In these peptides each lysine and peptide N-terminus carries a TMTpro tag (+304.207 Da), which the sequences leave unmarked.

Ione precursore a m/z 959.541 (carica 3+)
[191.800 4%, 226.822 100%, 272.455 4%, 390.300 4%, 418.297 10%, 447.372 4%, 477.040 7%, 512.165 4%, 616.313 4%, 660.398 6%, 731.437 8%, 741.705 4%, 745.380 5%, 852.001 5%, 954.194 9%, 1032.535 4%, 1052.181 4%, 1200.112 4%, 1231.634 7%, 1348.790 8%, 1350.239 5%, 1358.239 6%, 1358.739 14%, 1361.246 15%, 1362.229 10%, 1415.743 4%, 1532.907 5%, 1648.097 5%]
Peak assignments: y9 1348.790, y11 1532.907, y13²⁺ 852.001, b1 418.297, b3 660.398, b4 731.437, b7 1032.535, b10 1231.634, b12 1415.743, a1 390.300
ID: INQAADDAAGLAISENLKGQIR, probable
Modifications: only the fixed ones
Monoisotopic mass: 2875.6013 Da
Bonds covered: 9 of 21
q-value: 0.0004
Neutral mass: 2875.601 Da
Residues the ladder does not order: N2-Q3, A5-D7, S14-R22

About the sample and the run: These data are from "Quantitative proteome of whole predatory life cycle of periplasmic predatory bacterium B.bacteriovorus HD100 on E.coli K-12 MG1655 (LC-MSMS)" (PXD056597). Organism: Bdellovibrio bacteriovorus HD100. The sample: strain: HD100 and K-12 MG1655; material: cell pellet; genotype: wild type; medium: Ca/HEPES buffer. Peptides were generated by digestion with trypsin. The instrument was Orbitrap Fusion Lumos.